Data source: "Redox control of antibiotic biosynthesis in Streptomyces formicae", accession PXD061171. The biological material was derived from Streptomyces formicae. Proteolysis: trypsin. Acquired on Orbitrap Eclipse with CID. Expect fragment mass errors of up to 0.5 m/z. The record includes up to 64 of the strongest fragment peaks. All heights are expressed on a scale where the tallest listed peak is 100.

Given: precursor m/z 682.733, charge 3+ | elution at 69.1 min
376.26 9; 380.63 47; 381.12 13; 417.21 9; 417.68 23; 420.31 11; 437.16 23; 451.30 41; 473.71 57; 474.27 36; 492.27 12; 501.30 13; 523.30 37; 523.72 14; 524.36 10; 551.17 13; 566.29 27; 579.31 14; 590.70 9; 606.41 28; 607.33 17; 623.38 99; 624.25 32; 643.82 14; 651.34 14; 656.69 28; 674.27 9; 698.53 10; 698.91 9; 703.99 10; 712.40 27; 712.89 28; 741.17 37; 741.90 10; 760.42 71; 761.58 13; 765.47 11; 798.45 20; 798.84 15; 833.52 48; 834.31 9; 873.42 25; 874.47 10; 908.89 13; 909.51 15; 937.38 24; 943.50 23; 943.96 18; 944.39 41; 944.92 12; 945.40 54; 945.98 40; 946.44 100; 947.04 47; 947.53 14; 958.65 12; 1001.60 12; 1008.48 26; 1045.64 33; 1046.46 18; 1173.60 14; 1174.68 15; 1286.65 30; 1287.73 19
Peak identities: 376.26 [b1], 380.63 [y4++], 451.30 [y1], 473.71 [b6++], 501.30 [y6++], 523.30 [b7++], 551.17 [y7++], 566.29 [y2], 606.41 [b3], 623.38 [y3], 624.25 [y3 isotope], 643.82 [b9++], 741.17 [b11++], 760.42 [y4], 761.58 [y4 isotope], 798.45 [b12++], 833.52 [b5], 873.42 [y5], 874.47 [y5 isotope], 946.44 [b6], 1001.60 [y6], 1045.64 [b7], 1046.46 [b7 isotope], 1173.60 [b8], 1286.65 [b9], 1287.73 [b9 isotope]
Peptide call: [TMTpro]-ATEINLVQLHGDK[TMTpro] (confidence 99%)
Chemical formula: C78[13C]14H154N20[15N]4O27; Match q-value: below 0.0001; Source protein: DUF124 domain-containing protein (KY5_5525c, A0A291QGG3); Neutral mass: 2045.177 Da